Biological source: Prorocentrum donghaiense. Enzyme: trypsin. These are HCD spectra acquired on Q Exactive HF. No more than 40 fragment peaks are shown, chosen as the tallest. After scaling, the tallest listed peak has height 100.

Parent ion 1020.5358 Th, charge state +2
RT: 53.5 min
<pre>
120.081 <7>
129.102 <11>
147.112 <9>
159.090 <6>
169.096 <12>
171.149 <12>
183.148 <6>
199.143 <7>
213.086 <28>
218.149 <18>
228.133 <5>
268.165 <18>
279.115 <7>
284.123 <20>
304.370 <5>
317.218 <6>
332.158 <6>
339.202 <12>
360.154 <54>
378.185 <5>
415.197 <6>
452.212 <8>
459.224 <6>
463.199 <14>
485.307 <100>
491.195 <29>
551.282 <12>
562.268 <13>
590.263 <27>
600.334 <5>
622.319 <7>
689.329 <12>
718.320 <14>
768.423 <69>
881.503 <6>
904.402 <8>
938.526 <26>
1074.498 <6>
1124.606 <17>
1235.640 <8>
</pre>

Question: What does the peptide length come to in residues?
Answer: Residue count: 19.

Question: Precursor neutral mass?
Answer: It is 2039.057 Da, since (m/z − 1.00728) × 2 gives that value.

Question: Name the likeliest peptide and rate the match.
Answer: VVPDFMVQWGIPADPAVAK - secure

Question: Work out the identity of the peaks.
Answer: y1 (147.112), y2 (218.149), y3 (317.218), y5 (485.307), y6 (600.334), y8 (768.423), y9 (881.503), y10 (938.526), y11 (1124.606), b2 (199.143), b6 (689.329), y1-H2O (129.102), y12-NH3 (1235.640), a2 (171.149), PA internal (169.096), PD internal (213.086), VQ internal (228.133), GIP internal (268.165), FM internal (279.115), PAD internal (284.123), GIPA internal (339.202), PDF internal (360.154), FMV internal (378.185), PADPA internal (452.212), VPDF internal (459.224), PDFM internal (491.195), PADPAV internal (551.282), PDFMV internal (590.263), PDFMVQ internal (718.320), imm F (120.081), imm W (159.090)

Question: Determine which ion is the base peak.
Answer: m/z 485.307 is identified as y5, representing the last 5 residues (PAVAK), charge 1+.